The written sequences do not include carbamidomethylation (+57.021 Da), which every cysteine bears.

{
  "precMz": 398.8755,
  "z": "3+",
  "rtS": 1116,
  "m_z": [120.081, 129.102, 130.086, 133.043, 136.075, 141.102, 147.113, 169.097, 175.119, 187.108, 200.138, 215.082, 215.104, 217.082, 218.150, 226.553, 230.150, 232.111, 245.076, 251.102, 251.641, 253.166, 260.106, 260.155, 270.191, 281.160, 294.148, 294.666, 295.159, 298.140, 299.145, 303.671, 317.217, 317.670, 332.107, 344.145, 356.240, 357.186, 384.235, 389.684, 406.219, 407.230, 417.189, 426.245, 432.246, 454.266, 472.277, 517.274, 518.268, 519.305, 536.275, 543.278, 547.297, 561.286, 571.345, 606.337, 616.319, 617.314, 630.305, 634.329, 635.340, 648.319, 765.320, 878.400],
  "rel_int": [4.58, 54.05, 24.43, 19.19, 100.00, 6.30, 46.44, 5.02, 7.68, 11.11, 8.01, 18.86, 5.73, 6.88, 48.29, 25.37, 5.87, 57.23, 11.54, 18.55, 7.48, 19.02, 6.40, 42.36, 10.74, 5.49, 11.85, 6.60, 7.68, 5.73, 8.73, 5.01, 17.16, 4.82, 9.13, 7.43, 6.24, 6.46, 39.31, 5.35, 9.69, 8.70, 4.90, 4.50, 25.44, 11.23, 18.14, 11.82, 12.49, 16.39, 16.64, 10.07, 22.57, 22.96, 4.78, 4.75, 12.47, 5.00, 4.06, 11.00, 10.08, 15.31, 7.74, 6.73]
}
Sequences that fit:
* IRNYSEDVAK: confident
Mods: none; Molecular formula: C51H83N15O18; Calculated monoisotopic mass: 1193.6041 Da; Precursor error: +0.5 ppm; Backbone bonds with an ion: 8 of 9; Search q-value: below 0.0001; Source protein: ATP-dependent zinc metalloprotease FtsH (ftsH, H9UAJ7); Residues: 541-550; Taxon: Fervidobacterium pennivorans; Precursor neutral mass: 1193.605 Da; Order taken from the database: I1-R2
Peak identities: y1-18 = 129.102, y1-17 = 130.086, Imm-Y = 136.075, y1 = 147.113, internal-DV-28 = 187.108, y2-18 = 200.138, internal-DV = 215.104, internal-SE = 217.082, y2 = 218.150, internal-ED = 245.076, internal-YS = 251.102, b2-17 = 253.166, b2 = 270.191, y3 = 317.217, b5(2+) = 317.670, internal-SED = 332.107, internal-EDV = 344.145, a3 = 356.240, b3 = 384.235, y4 = 432.246, a4 = 519.305, y5-18 = 543.278, b4 = 547.297, y5 = 561.286, a5 = 606.337, b5-18 = 616.319, y6-18 = 630.305, b5 = 634.329, y6 = 648.319, b7 = 878.400

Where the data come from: In terms of species, the sample is from Fervidobacterium pennivorans DSM 9078. The study asks which enzymes the thermophilic anaerobe Fervidobacterium pennivorans DSM 9078 uses to degrade chicken feather keratin. Cells were grown with feather or glucose as the sole carbon source, and both the cellular proteome and the exoproteome were analysed by label-free shotgun proteomics. The sample: strain: DSM 9078; genome: CP003260. Protease for the digest: trypsin. The mass spectrometer was Orbitrap Exploris 480.